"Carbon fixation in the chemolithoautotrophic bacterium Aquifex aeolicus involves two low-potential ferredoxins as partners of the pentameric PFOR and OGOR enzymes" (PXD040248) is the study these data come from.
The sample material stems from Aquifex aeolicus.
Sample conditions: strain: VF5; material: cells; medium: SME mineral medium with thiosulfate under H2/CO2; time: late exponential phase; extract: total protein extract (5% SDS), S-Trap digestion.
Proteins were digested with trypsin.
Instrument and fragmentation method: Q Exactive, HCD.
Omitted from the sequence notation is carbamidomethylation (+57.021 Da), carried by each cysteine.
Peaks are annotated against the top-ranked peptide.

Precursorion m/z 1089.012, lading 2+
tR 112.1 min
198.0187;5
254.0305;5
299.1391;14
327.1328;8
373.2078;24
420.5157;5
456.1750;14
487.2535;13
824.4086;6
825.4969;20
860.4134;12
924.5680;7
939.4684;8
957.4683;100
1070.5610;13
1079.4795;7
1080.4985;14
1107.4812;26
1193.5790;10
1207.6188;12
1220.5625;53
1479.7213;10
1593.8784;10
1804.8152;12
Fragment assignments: 373.2078 -> y3 +PEK, 487.2535 -> y4 +N, 860.4134 -> y7 +PFE, 957.4683 -> y8 +P, 1070.5610 -> y9 +L, 1207.6188 -> y10 +H, 1479.7213 -> y13 +NSA, 327.1328 -> b2 +YY, 456.1750 -> b3 +E, 1107.4812 -> b9, 1220.5625 -> b10 +L, 1804.8152 -> b15, 939.4684 -> y8-H2O, 299.1391 -> a2, 1079.4795 -> a9, 1080.4985 -> parent-NH3²⁺
Match: YYELENSAHLPPFENPEK
Confidence: 0.99
Monoisotopic mass: 2176.0113 Da
Intensity explained: 83%
Backbone bonds with an ion: 9 of 17
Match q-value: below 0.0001
Measured neutral mass: 2176.009 Da
Order not fixed by the main ion series: L4-E5, N6-A8, P12-E14, P16-K18